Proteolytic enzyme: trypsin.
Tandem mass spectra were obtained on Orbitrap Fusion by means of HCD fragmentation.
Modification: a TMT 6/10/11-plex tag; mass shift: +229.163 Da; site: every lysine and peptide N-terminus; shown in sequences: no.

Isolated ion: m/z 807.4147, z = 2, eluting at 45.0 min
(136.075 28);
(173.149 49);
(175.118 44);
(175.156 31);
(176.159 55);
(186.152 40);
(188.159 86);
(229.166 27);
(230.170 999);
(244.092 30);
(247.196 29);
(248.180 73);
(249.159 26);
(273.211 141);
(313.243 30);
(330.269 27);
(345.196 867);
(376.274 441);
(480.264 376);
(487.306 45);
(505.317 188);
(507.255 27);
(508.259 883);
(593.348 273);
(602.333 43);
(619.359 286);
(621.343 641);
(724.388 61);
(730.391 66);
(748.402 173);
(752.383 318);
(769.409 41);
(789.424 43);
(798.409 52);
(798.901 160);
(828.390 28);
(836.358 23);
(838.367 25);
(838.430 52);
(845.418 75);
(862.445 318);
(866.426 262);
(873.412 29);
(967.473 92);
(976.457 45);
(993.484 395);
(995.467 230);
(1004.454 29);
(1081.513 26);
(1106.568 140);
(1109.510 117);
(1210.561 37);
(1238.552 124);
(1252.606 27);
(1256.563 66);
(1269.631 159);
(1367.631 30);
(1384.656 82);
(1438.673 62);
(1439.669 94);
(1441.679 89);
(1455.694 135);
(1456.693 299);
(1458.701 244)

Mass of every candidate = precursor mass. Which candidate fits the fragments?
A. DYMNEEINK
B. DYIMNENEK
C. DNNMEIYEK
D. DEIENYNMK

Option B.

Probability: 0.99
Fragment assignments:
376.274	y1 +K
505.317	y2 +E
619.359	y3 +N
748.402	y4 +E
862.445	y5 +N
993.484	y6 +M
1106.568	y7 +I
1269.631	y8 +Y
345.196	b1 +D
508.259	b2 +Y
621.343	b3 +I
752.383	b4 +M
866.426	b5 +N
995.467	b6 +E
1109.510	b7 +N
1238.552	b8 +E
487.306	y2-H2O
602.333	y3-NH3
730.391	y4-H2O
845.418	y5-NH3
976.457	y6-NH3
1252.606	y8-NH3
480.264	a2
593.348	a3
724.388	a4
838.430	a5
967.473	a6
1081.513	a7
1210.561	a8
798.409	precursor-H2O²⁺
798.901	precursor-NH3²⁺
244.092	internal NE
136.075	imm. Y
230.170	whole tag